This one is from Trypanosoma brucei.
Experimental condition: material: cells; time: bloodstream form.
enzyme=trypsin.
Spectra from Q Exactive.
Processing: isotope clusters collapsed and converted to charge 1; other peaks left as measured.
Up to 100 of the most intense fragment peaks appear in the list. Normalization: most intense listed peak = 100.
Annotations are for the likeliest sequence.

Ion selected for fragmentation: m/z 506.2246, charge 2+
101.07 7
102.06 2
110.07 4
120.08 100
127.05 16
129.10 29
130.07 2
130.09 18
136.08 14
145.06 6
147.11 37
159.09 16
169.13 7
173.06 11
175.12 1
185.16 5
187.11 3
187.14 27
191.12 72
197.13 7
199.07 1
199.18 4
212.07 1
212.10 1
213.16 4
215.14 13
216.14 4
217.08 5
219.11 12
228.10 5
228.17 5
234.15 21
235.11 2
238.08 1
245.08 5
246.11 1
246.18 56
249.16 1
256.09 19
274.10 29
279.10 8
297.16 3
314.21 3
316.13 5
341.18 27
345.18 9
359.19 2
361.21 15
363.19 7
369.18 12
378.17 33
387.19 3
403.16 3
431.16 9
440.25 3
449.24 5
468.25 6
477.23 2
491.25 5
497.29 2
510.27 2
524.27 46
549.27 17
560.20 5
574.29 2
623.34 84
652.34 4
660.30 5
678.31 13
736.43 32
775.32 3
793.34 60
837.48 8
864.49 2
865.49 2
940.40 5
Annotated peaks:
147.11  y1 +K
234.15  y2 +S
363.19  y3 +E
549.27  y4 +W
678.31  y5 +E
793.34  y6 +D
940.40  y7 +F
219.11  b2 +AF
129.10  y1-H2O
130.09  y1-NH3
216.14  y2-H2O
345.18  y3-H2O
660.30  y5-H2O
775.32  y6-H2O
316.13  b3-H2O
191.12  a2
403.16  int WES
431.16  int DEW
560.20  int DEWE
102.06  imm(E)
120.08  imm(F)
159.09  imm(W)
Possible sequences:
* AFDEWESK (near certain, 99%)
PTMs: none
Formula: C46H62N10O16
Precursor mass error: +0.1 ppm
Share of listed intensity explained: 44%
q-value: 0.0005
From protein: Acidic phosphatase, putative (Tb05.30F7.630, Q57VF1)
Organism: Trypanosoma brucei